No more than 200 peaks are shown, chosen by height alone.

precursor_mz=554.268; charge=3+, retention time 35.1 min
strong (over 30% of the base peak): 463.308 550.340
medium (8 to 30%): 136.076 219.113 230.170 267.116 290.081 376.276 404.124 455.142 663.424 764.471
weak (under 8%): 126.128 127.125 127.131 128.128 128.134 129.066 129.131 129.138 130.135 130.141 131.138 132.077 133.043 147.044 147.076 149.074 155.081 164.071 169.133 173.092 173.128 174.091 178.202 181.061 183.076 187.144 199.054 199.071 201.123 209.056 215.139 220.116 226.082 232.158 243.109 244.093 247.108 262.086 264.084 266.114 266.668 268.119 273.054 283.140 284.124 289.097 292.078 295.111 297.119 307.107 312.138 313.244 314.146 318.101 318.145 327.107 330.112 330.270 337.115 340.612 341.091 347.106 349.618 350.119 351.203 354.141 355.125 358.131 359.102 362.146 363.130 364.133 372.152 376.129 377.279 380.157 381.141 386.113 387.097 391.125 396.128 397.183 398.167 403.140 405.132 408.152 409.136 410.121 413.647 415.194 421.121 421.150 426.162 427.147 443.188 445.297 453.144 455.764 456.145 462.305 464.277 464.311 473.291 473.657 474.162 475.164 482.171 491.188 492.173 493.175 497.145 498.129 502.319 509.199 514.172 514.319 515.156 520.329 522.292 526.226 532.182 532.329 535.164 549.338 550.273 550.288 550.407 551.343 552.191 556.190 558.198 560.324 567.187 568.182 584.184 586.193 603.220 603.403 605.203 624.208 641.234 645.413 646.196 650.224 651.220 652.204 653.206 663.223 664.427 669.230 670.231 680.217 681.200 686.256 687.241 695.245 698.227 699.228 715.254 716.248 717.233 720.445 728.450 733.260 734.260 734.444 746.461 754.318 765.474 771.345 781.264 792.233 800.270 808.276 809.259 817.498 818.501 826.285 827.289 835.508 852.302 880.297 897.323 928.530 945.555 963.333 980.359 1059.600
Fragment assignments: reporter ion = 126.128 | reporter ion = 127.125 | reporter ion = 127.131 | reporter ion = 128.128 | reporter ion = 128.134 | reporter ion = 129.131 | reporter ion = 129.138 | reporter ion = 130.135 | reporter ion = 130.141 | reporter ion = 131.138 | immonium C(cam) = 133.043 | immonium Y = 136.076 | int AT-H2O = 155.081 | int AT = 173.092 | int IS-CO = 173.128 | int TI-CO = 187.144 | int IS = 201.123 | int TI = 215.139 | int EN-H2O = 226.082 | tag ion = 230.170 | y2^2 = 232.158 | int NQ = 243.109 | int EN = 244.093 | int C[+57.0215]E-CO = 262.086 | int MC[+57.0215]-CO = 264.084 | y3-H2O^2 = 266.668 | a2 = 267.116 | a2 iso1 = 268.119 | int C[+57.0215]E = 290.081 | int MC[+57.0215] = 292.078 | b2 = 295.111 | int NQA = 314.146 | int ENQ-H2O = 354.141 | int ENQ = 372.152 | y1 = 376.276 | y1 iso1 = 377.279 | int C[+57.0215]EN-H2O = 386.113 | int C[+57.0215]EN = 404.124 | int NQAT = 415.194 | int MC[+57.0215]E = 421.121 | a3 = 427.147 | int ENQA = 443.188 | y2-H2O = 445.297 | b3 = 455.142 | b3 iso1 = 456.145 | y2 = 463.308 | y2 iso1 = 464.311 | int C[+57.0215]ENQ = 532.182 | y3-H2O = 532.329 | int MC[+57.0215]EN = 535.164 | y3 = 550.340 | y3 iso1 = 551.343 | a4 = 556.190 | b4 = 584.184 | y4-H2O = 645.413 | y4 = 663.424 | y4 iso1 = 664.427 | a5 = 670.231 | b5-H2O = 680.217 | b5-NH3 = 681.200 | b5 = 698.227 | b5 iso1 = 699.228 | y5-H2O = 746.461 | y5 = 764.471 | y5 iso1 = 765.474 | b6-H2O = 808.276 | b6-NH3 = 809.259 | y6-H2O = 817.498 | y6-H2O iso1 = 818.501 | b6 = 826.285 | b6 iso1 = 827.289 | y6 = 835.508 | b7-NH3 = 880.297 | b7 = 897.323 | y7-H2O = 945.555 | b8-H2O = 980.359 | y8-H2O = 1059.600
Ranked matches:
#1 YMC[+57.0215]ENQATISSK[+229.1629] (confident, 99%)
Modifications: carbamidomethylation on C3 and a TMT 6/10/11-plex tag on K12; Elemental formula: C66[13C]4H114N17[15N]O24S2; Bond coverage: 10 of 11; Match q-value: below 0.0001; Precursor neutral mass: 1659.782 Da; Stretches of unproven order: Y1-M2

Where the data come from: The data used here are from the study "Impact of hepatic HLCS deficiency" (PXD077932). Sample species: Mus musculus. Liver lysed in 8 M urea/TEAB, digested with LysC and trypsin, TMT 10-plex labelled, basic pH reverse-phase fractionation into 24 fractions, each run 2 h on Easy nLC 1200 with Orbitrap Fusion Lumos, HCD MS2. Experimental condition: run type: fraction series; material: liver; genotype: Hlcs floxed; time: 24 h fasted; tmt mix: eGFP-injected control and iCre-injected Hlcs liver knockout; fraction: 24. Protease used: trypsin. Mass spectrometer Orbitrap Fusion Lumos, fragmentation HCD.